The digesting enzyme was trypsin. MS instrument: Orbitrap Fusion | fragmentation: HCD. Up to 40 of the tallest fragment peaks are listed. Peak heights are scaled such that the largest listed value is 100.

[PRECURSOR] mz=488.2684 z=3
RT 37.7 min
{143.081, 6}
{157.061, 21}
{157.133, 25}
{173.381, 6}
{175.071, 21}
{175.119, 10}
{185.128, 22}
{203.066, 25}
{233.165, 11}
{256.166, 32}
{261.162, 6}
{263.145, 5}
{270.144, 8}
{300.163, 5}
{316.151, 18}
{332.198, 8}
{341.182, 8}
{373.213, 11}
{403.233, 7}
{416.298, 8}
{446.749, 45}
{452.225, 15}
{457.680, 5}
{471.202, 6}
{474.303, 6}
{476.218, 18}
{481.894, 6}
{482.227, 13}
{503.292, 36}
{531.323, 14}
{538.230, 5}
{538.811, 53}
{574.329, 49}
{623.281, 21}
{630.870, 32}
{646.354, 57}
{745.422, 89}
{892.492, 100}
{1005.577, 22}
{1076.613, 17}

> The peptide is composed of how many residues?
Peptide length = 13 residues.

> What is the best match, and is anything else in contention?
SDLAALFVDDLKR
Assignment confidence: 0.99

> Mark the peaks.
175.119 y1 +R, 416.298 y3 +LK, 531.323 y4 +D, 646.354 y5 +D, 745.422 y6 +V, 373.213 y6^2, 892.492 y7 +F, 446.749 y7^2, 1005.577 y8 +L, 503.292 y8^2, 1076.613 y9 +A, 538.811 y9^2, 574.329 y10^2 +A, 630.870 y11^2 +L, 203.066 b2 +SD, 316.151 b3 +L, 175.071 a2, 143.081 int. AA, 157.133 int. LA-CO, 185.128 int. LA, 233.165 int. LF-CO, 256.166 int. LAA, 261.162 int. LF, 332.198 int. ALF, 403.233 int. AALF

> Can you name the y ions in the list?
y1, y3, y4, y5, y6, y7, y8, y9, y10 and y11.

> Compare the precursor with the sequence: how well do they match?
That is an error of +0.4 ppm, since the calculated m/z is 488.2682.

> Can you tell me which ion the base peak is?
The peak at m/z 892.492 is assigned to y7, which represents the last 7 residues (FVDDLKR), charge 1+.

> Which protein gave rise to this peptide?
Glutamate decarboxylase (gadB, A0A0D8FW59), residues 431 to 443.